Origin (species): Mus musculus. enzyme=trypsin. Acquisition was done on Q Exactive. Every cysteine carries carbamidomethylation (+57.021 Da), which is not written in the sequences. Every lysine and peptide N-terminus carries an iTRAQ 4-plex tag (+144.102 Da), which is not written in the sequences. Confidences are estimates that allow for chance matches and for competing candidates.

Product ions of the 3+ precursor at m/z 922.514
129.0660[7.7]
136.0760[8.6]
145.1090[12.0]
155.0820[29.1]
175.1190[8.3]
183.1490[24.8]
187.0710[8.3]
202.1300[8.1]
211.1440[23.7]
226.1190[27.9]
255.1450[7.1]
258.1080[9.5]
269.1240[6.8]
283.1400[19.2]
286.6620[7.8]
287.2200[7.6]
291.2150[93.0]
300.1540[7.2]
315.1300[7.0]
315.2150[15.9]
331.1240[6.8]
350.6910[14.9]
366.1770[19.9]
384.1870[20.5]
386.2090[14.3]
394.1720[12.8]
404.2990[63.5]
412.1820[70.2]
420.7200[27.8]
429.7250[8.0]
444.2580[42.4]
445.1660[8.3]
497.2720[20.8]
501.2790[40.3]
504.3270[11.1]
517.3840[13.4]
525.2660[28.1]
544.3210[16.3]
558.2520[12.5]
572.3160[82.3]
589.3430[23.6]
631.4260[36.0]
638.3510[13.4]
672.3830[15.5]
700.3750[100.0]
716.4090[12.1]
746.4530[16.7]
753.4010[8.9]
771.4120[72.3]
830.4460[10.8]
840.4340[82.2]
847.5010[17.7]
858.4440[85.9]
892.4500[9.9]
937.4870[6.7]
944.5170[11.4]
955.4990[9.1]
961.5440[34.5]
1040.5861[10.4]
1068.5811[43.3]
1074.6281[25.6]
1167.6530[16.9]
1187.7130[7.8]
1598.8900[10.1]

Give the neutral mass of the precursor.
Mass (neutral) 2764.520 Da, computed as (m/z − 1.00728) × 3.

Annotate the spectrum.
291.2150 [y1]; 404.2990 [y2]; 517.3840 [y3]; 631.4260 [y4]; 746.4530 [y5]; 847.5010 [y6]; 961.5440 [y7]; 1074.6281 [y8]; 1187.7130 [y9]; 1598.8900 [y14]; 202.1300 [b1]; 315.2150 [b2]; 444.2580 [b3]; 501.2790 [b4]; 572.3160 [b5]; 700.3750 [b6]; 771.4120 [b7]; 858.4440 [b8]; 955.4990 [b9]; 1068.5811 [b10]; 1167.6530 [b11]; 944.5170 [y7-17]; 753.4010 [b7-18]; 840.4340 [b8-18]; 937.4870 [b9-18]; 287.2200 [a2]; 544.3210 [a5]; 672.3830 [a6]; 830.4460 [a8]; 1040.5861 [a10]; 129.0660 [int GA]; 155.0820 [int PG]; 183.1490 [int PL-28]; 187.0710 [int EG]; 211.1440 [int PL]; 226.1190 [int PGA]; 258.1080 [int EGA]; 283.1400 [int PGAG]; 300.1540 [int IEG]; 315.1300 [int GAGE]; 331.1240 [int NTD]; 384.1870 [int QASP]; 412.1820 [int PGAGE]; 445.1660 [int NTDN]; 525.2660 [int PGAGEI]; 145.1090 [whole tag]

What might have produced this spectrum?
GIEGAQASPLVPGAGEIINTDNIIK [secure]

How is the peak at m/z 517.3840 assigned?
m/z 517.3840: y3, the last 3 residues (IIK), charge 1+.